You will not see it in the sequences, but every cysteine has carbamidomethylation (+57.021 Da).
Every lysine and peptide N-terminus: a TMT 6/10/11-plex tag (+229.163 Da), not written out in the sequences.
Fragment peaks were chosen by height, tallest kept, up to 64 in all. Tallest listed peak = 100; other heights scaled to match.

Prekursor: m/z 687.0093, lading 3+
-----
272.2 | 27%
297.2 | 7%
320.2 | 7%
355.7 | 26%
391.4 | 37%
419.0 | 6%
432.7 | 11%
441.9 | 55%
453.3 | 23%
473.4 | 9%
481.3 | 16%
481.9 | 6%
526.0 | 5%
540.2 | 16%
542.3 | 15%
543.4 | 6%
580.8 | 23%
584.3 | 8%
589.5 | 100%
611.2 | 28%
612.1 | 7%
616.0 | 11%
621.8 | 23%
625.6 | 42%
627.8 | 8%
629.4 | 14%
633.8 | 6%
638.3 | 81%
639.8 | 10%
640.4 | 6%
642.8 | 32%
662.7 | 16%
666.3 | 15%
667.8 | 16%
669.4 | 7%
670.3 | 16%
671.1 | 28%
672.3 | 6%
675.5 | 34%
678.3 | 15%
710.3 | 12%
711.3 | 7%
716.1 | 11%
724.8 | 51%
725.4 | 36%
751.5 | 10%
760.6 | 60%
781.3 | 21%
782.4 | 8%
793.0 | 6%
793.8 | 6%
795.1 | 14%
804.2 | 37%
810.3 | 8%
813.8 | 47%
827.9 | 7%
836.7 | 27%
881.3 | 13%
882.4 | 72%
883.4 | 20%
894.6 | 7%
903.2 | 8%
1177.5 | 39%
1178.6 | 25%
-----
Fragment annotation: 272.2 is y2 | 320.2 is b5²⁺ | 453.3 is y3 | 481.3 is b9-H2O²⁺ | 526.0 is b10²⁺ | 540.2 is y4 or y11-H3PO4²⁺ | 542.3 is b4 | 543.4 is b4 M+1 | 584.3 is y6-H3PO4 | 589.5 is y11²⁺ | 611.2 is y5 | 612.1 is y5 M+1 | 625.6 is b12²⁺ | 639.8 is y12²⁺ | 666.3 is y13-H2O²⁺ | 675.5 is y13²⁺ | 710.3 is b6 | 711.3 is b6 M+1 | 724.8 is b14²⁺ | 751.5 is b15-H2O²⁺ | 760.6 is b15²⁺ | 781.3 is b7 | 782.4 is b7 M+1 | 795.1 is b16-H2O²⁺ | 804.2 is b16²⁺ | 810.3 is y7 | 881.3 is y8 | 882.4 is b8 | 883.4 is b8 M+1 | 1177.5 is y11
Call: SPAGPAATPAQAQAAST[+79.9663]PR (highly likely, 85%); else SPAGPAATPAQAQAAS[+79.9663]TPR (less likely, 15%)
Modified residues: phosphorylation on T17 | Chemical formula: C81[13C]4H141N25[15N]O31P | Mass error: -1.8 ppm | Cleavages seen: 12 of 18 | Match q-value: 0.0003 | Protein's organism: Homo sapiens | Precursor neutral mass: 2058.006 Da | Order taken from the database: S1-G4, P9-A10, Q13-A14, P18-R19

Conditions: In terms of species, the sample is from Homo sapiens. Recorded for this sample: strain: HEK293T; material: cells; extract: phosphopeptide enrichment (Fe-NTA); fraction: 5. Proteins were subjected to digestion with trypsin. Acquired on Orbitrap Fusion Lumos with CID. MS2 resolution: low (0.5 m/z tolerance).